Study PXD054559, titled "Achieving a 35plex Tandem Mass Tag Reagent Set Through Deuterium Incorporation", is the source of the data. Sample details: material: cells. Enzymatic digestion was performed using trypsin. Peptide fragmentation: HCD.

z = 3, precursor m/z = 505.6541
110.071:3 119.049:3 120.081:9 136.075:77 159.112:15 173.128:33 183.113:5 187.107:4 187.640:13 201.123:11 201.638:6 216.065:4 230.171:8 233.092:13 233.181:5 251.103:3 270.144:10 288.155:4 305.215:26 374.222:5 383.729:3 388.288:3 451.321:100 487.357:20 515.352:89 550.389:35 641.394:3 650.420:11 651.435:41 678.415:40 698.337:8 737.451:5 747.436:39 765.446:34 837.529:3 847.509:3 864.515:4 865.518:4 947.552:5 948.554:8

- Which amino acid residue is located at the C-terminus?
  Lysine, i.e. K.

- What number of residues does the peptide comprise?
  8 residues.

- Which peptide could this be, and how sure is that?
  [TMTpro]-PLYSVTVK[TMTpro]
Certainty: 99%
Other possibilities: none close

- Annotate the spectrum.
  136.08 = Imm-Y; 159.11 = SV-CO internal; 173.13 = VT-CO internal; 183.11 = VT-H2O internal; 187.11 = SV internal; 201.12 = VT internal; 233.09 = YS-H2O internal; 251.10 = YS internal; 270.14 = SVT-H2O internal; 288.16 = SVT internal; 305.22 = whole tag; 451.32 = y1; 487.36 = a2; 515.35 = b2; 550.39 = y2; 650.42 = a3; 651.44 = y3; 678.42 = b3; 737.45 = a4; 747.44 = b4-H2O; 765.45 = b4; 864.52 = b5; 947.55 = b6-H2O

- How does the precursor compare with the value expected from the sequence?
  The error is +2.6 ppm, given a calculated m/z of 505.6528.

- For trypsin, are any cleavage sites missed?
  No missed sites.

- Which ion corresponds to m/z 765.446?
  Peak at m/z 765.446, assigned b4: the first 4 residues (PLYS), charge 1+.

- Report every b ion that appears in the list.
  b2, b3, b4 and b5.